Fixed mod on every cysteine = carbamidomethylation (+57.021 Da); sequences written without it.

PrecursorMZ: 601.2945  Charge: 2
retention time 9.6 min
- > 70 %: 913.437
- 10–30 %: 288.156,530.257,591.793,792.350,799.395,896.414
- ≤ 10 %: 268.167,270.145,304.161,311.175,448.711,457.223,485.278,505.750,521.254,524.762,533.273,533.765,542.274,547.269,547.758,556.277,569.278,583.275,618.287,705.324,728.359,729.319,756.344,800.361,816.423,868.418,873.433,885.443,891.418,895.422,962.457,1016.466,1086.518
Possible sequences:
1. AAPAVSSGAADER - 0.99
Modified residues: none
Theoretical neutral mass: 1200.5735 Da
Matched intensity: 23%
Bonds covered: 7 of 12
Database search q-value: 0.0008
Specificity: one end was not made by the enzyme
Peak identities:
268.167 → int(PAV)
304.161 → y2
311.175 → b4
521.254 → y11-H2O²⁺
530.257 → y11²⁺
618.287 → y6
705.324 → y7
792.350 → y8
891.418 → y9
962.457 → y10

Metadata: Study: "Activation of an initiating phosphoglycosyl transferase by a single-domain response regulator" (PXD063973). The sample was taken from Myxococcus xanthus DK 1622. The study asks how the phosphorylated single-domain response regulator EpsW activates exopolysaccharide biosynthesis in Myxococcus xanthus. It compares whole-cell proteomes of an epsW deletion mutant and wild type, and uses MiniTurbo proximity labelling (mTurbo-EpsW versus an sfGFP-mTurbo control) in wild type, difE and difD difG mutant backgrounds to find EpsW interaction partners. Conditions of this sample: strain: DK1622 background; material: cells. Proteins were digested with trypsin. Spectra from Orbitrap Exploris 480, fragmentation method HCD.